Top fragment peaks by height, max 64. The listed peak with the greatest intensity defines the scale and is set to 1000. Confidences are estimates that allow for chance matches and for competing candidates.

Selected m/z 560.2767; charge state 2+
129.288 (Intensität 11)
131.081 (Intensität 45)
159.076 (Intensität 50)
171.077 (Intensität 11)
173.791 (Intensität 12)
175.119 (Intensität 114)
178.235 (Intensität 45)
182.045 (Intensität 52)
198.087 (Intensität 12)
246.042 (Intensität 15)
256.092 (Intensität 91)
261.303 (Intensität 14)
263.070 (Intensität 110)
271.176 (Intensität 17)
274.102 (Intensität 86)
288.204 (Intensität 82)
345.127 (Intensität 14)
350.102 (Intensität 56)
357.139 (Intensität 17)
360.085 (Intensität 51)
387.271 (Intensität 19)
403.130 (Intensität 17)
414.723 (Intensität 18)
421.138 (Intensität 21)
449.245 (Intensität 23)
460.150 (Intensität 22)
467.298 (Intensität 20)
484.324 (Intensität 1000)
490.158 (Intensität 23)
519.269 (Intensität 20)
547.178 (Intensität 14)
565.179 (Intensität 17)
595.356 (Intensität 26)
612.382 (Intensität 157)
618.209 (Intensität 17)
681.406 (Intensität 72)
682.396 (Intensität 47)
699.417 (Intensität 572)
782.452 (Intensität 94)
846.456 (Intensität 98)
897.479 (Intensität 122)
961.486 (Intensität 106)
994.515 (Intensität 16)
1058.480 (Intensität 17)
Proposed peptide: ASDM(ox)SQPVIR
Confidence in the match: confident
Other contenders: none in contention
Calculated mass: 1118.5390 Da
Backbone bonds with an ion: 8 of 9
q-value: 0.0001
From protein: Small ribosomal subunit protein mS29 (LOC113496668, A0A7E5VUE2)
Taxon: Trichoplusia ni
Precursor neutral mass: 1118.539 Da
Residues the ladder does not order: A1-S2
Identified fragments: y4 (484.324); y6 (699.417); y5 (612.382); y8-64 (897.479); y1 (175.119); int. DM(ox) (263.070); y8 (961.486); y7 (846.456); y7-64 (782.452); b3-18 (256.092); b3 (274.102); y2 (288.204); y6-18 (681.406); int. SDM(ox) (350.102); b2 (159.076); y6-17 (682.396); a2 (131.081); y5-17 (595.356); b5-18 (490.158); b4 (421.138); y4-17 (467.298); y3 (387.271); y7-18(2+) (414.723); y2-17 (271.176); b4-64 (357.139); b4-18 (403.130)

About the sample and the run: Species in the dataset: Spodoptera frugiperda and Trichoplusia ni. Digestion was done with trypsin. Where isotope peaks gave a fragment's charge, it was converted to its singly charged m/z.